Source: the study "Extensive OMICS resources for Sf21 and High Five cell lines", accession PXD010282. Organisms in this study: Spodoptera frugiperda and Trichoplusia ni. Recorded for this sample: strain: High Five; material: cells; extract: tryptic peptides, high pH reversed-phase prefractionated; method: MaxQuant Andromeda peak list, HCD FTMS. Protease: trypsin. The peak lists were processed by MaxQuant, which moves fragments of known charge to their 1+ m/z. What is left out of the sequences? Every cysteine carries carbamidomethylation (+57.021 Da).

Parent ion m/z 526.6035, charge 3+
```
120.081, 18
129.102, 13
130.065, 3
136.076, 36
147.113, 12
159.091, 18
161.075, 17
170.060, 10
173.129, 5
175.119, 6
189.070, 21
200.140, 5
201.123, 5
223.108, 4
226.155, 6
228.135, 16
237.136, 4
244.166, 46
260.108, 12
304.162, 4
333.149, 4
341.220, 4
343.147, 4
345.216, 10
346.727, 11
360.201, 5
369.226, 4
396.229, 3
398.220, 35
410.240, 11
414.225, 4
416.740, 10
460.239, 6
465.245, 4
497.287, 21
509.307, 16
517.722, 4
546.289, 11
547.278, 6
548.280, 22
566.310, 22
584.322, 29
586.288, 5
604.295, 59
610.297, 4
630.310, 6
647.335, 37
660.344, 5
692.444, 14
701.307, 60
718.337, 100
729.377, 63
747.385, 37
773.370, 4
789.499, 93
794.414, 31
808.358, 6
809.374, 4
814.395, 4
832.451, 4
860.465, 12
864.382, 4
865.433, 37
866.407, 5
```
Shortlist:
1. FIHVSYLNGSDTPK (prob. 99%)
Formula: C72H108N18O22
Theoretical neutral mass: 1576.7886 Da
Precursor error: +0.1 ppm
Intensity explained: 57%
Source protein: NADH dehydrogenase [ubiquinone] 1 alpha subcomplex subunit 9, mitochondrial (LOC113508214, A0A7E5X3L0)
Organism: Trichoplusia ni
Precursor neutral mass: 1576.789 Da
Order taken from the database: F1-H3
Interpreted peaks:
ion	m/z
imm(F)	120.081
y1-H2O	129.102
imm(Y)	136.076
y1	147.113
internal LN-CO	200.140
y2-H2O	226.155
internal LN	228.135
internal HV	237.136
y2	244.166
y3	345.216
b3	398.220
y4	460.239
b4	497.287
y5	547.278
b5-H2O	566.310
b5	584.322
y6-H2O	586.288
y6	604.295
y7-NH3	701.307
y7	718.337
b6-H2O	729.377
b6	747.385
y8-NH3	814.395
b7	860.465